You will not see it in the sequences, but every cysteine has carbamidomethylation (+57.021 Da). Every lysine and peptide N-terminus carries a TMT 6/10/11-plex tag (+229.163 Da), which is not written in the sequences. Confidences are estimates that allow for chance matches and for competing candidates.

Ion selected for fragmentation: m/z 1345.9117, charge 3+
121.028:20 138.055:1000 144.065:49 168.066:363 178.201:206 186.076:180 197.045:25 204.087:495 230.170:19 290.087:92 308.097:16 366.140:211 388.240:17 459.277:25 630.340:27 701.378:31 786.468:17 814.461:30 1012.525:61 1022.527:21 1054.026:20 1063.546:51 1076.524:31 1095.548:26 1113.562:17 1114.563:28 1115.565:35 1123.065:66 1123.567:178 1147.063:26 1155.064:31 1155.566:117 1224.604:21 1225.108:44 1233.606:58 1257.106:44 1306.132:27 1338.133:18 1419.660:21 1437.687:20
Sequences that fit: no confident match
Observed mass: 4034.713 Da

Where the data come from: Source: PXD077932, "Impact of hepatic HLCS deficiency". The sample is from Mus musculus. Sample details: run type: fraction series; material: liver; genotype: Hlcs floxed; time: 24 h fasted; tmt mix: eGFP-injected control and iCre-injected Hlcs liver knockout; fraction: 21. Proteolysis was carried out with trypsin. Peptides were fragmented with HCD and the spectra were recorded on Orbitrap Fusion Lumos.